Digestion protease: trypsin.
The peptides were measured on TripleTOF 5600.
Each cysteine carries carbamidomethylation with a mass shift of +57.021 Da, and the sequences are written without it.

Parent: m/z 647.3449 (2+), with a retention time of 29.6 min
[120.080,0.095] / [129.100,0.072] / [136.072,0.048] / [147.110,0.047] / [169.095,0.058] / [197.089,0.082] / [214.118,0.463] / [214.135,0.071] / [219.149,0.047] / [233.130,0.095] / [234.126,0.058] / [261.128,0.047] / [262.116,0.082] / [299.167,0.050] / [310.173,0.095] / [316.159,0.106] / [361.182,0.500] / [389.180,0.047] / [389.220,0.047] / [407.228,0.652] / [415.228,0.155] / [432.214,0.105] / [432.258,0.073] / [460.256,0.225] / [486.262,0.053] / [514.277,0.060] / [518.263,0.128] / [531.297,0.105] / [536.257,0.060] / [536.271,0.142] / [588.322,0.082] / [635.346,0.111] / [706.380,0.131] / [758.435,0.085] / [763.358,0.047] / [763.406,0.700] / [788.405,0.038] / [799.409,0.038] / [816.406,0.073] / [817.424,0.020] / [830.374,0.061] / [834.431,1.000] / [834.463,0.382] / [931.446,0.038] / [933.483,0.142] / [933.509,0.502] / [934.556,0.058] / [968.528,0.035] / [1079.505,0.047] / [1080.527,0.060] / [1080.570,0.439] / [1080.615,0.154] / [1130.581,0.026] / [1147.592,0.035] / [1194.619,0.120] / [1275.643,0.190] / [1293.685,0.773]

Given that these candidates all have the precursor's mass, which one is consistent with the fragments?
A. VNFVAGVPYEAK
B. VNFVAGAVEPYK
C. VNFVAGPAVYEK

B
Count the b and y ions that match: 13 for A, 18 for B and 13 for C.

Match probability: 99%
Ions assigned:
y1: 147.110
y2: 310.173
y3: 407.228
y4: 536.271
y5: 635.346
y6: 706.380
y7: 763.406
y8: 834.431
y9: 933.509
y10: 1080.570
y11: 1194.619
b2: 214.118
b3: 361.182
b4: 460.256
b5: 531.297
b6: 588.322
b8: 758.435
b11: 1147.592
y3-H2O: 389.220
y4-H2O: 518.263
y8-NH3: 817.424
b2-NH3: 197.089
prec: 1293.685
immonium F: 120.080